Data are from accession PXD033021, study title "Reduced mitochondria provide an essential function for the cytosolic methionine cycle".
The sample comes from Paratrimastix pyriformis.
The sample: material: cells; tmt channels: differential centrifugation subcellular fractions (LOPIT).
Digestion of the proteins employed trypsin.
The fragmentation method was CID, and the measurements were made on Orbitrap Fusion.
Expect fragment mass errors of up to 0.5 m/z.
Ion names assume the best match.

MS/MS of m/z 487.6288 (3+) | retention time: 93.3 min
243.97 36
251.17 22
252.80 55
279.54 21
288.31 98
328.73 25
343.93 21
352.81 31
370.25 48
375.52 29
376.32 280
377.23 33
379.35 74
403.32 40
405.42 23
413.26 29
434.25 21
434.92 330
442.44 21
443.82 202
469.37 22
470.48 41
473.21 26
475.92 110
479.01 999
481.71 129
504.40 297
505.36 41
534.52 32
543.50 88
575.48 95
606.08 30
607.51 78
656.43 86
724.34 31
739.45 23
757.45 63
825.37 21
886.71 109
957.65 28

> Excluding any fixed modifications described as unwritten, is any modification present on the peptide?
Yes. Present: a TMT 6/10/11-plex tag on the N-terminus and a TMT 6/10/11-plex tag on K9.

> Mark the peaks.
376.32: y1, 504.40: y2, 252.80: y2^2, 575.48: y3, 288.31: y3^2, 352.81: y4^2, 403.32: y5^2, 656.43: b4, 328.73: b4^2, 757.45: b5, 379.35: b5^2, 886.71: b6, 443.82: b6^2, 957.65: b7, 479.01: b7^2, 434.92: b6-H2O^2, 543.50: b8^2 or b3, 481.71: precursor-H2O^3, 377.23: y1 isotope, 505.36: y2 isotope

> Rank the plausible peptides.
[+229.1629]-LEALTEAQK[+229.1629]
Estimated probability: 0.99
Competing matches: none found

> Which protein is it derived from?
Alpha/beta-glucosidase agdc (PAPYR_7797, A0ABQ8UG69), residues 341 to 349.

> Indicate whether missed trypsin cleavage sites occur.
No missed sites.

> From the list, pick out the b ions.
b4, b5, b6 and b7.